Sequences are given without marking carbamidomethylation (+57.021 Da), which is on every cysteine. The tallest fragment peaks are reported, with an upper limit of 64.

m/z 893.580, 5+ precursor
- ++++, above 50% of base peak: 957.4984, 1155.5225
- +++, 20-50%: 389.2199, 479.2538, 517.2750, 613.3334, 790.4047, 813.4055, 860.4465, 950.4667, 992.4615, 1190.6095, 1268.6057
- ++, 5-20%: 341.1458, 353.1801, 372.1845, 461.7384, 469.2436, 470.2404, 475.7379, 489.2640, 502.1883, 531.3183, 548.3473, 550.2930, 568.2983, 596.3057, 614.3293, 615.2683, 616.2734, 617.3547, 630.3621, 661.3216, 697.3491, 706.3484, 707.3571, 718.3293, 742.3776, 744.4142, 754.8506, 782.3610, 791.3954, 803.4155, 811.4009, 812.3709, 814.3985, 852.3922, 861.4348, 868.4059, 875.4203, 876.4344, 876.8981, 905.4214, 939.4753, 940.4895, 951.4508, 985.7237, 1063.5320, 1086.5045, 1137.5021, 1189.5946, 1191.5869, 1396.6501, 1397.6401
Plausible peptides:
- LLRDDEAHLQEDQGEEECFHDCSASFEEEPGADKVENK picked at isotope +1 (confidence 60%)
- LLRDDEAHLQ[Deamidated]EDQGEEECFHDCSASFEEEPGADKVENK (confidence 15%)
- LLRDDEAHLQEDQ[Deamidated]GEEECFHDCSASFEEEPGADKVENK (confidence 15%)
Precursor neutral mass: 4462.864 Da (M+1 peak)
Peak identities, assuming the first: y4 = 489.2640, y5 = 617.3547, y7 = 803.4155, y8 = 860.4465, y9 = 957.4984, y9++ = 479.2538, b5 = 613.3334, b6 = 742.3776, b7 = 813.4055, b8 = 950.4667, b8++ = 475.7379, b9 = 1063.5320, b10++ = 596.3057, b13++ = 782.3610, b15++ = 875.4203, y3-H2O = 372.1845, y9-H2O = 939.4753, y9-NH3 = 940.4895, y9-H2O++ = 470.2404, internal PGAD = 341.1458

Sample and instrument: The sample analysed here came from Homo sapiens. Digestion enzyme: trypsin. Acquired with HCD fragmentation.